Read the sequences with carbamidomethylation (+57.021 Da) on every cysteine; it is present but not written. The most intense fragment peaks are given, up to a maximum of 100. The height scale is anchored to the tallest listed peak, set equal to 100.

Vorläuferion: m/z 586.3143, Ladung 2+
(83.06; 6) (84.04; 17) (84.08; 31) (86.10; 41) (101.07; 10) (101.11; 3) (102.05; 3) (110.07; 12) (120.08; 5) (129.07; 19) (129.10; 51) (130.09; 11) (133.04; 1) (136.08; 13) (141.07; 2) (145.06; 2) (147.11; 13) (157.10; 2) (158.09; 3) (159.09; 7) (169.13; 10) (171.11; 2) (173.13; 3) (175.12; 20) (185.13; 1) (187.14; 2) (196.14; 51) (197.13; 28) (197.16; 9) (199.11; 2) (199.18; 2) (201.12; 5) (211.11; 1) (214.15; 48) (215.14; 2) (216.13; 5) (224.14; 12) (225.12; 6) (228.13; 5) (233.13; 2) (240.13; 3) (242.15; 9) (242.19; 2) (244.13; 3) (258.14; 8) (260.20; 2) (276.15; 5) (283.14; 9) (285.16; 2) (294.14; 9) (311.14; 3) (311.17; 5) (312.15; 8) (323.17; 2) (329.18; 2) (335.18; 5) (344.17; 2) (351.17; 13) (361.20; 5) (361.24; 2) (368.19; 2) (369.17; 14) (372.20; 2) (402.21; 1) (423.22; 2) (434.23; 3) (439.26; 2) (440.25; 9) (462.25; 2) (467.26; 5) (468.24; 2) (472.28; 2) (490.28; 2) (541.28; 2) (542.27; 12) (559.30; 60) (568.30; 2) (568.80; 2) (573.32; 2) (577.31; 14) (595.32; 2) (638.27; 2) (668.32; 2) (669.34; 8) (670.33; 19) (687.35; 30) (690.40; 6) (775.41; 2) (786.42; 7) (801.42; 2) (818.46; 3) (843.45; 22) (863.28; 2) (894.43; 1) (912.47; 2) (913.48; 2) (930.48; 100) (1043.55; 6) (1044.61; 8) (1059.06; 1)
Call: QISGVQPTWR - 0.99
PTMs: none | Formula: C52H82N16O15 | Calculated monoisotopic mass: 1170.6146 Da | Share of listed intensity explained: 64% | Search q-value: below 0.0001 | Source protein: Large ribosomal subunit protein mL38 (MEDL_59263, A0A8S3UYT4) | Protein positions: 377-386 | Taxon: Mytilus edulis | Observed mass: 1170.614 Da
Peak labels: imm(Q-NH3) (84.04), imm(L/I) (86.10), a(1) (101.07), int. GV-CO (129.10), int. SG (145.06), int. GV (157.10), y(1)-NH3 (158.09), imm(W) (159.09), int. PT-CO (171.11), int. IS-CO (173.13), y(1) (175.12), int. PT (199.11), int. IS (201.12), a(2) (214.15), b(2)-H2O (224.14), b(2)-NH3 (225.12), int. VQ (228.13), int. ISG-H2O (240.13), b(2) (242.15), int. SGV (244.13), int. ISG (258.14), int. GVQ (285.16), b(3)-H2O (311.17), b(3)-NH3 (312.15), b(3) (329.18), y(5)-H2O²⁺ (335.18), y(2)-NH3 (344.17), y(2) (361.20), b(4)-H2O (368.19), b(4)-NH3 (369.17), y(3) (462.25), b(5)-H2O (467.26), b(5)-NH3 (468.24), y(4)-NH3 (542.27), y(4) (559.30), precursor-H2O²⁺ (577.31), b(6)-H2O (595.32), y(5)-H2O (669.34), y(5)-NH3 (670.33), y(5) (687.35), y(6) (786.42), y(7) (843.45), y(8)-H2O (912.47), y(8)-H2O iso1 (913.48), y(8) (930.48), y(9) (1043.55)
Probably co-isolated: KILQSLETLK, 2+, precursor 586.87. Ions: y(1) (147.11), b(2) (242.19), y(2) (260.20), y(3) (361.24), y(4) (490.28), y(6) (690.40), y(7) (818.46)

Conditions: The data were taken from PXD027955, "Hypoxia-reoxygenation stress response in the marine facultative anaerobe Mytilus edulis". Organism of origin: Mytilus edulis. Enzymatic digestion was performed using trypsin. What were the spectra measured on? Q Exactive.